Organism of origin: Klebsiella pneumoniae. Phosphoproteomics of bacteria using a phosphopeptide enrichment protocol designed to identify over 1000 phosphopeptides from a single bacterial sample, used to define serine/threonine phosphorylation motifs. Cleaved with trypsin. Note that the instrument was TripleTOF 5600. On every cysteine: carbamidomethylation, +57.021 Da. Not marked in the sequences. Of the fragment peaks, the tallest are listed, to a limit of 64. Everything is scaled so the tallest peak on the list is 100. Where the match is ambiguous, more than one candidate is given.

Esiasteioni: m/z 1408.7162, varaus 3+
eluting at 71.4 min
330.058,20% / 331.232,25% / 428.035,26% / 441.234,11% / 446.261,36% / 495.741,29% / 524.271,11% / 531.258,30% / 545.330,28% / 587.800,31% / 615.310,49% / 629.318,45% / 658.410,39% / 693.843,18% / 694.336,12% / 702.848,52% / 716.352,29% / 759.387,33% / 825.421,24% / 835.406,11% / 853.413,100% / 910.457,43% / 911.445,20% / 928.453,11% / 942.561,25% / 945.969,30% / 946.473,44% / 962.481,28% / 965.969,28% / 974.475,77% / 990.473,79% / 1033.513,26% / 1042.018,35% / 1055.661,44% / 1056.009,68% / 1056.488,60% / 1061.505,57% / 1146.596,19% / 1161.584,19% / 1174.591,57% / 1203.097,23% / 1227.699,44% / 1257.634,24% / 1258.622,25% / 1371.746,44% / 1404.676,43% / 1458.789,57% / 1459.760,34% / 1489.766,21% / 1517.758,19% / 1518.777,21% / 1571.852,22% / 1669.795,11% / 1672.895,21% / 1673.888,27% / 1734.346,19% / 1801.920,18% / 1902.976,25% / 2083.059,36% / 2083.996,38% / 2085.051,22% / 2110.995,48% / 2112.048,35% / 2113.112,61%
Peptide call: RISEETHHALTELSTNAGYPITETLSGSGDLGQVLVDAIK as its M+1 isotope (moderate, 80%)
Peak assignments:
853.41,b7
990.47,b8
974.48,b18++
1056.01,b19++
2113.11,y21
1458.79,y15
1061.51,b9
1174.59,b10
702.85,b12++
615.31,b5
2111.00,b19
629.32,b11-H2O++
1371.75,y14
1227.70,y12
1055.66,y10
946.47,b17++ isotope
910.46,b16++
1404.68,b12
658.41,y6
446.26,y4
759.39,b13++
587.80,b10++
945.97,b17++
531.26,b9++
716.35,b6
495.74,b8++
965.97,b18-NH3++
545.33,y5
962.48,a8
1673.89,y17 isotope
1033.51,a9
1258.62,b11-NH3
1902.98,y19
331.23,y3
942.56,y9
825.42,a7
1257.63,b11-H2O
1203.10,b22-NH3++
1571.85,y16
1489.77,a13
1672.90,y17
1517.76,b13
1146.60,a10
693.84,b12-H2O++
1801.92,y18
694.34,b12-NH3++
441.23,int(PITE)
835.41,b7-H2O
1669.80,b32++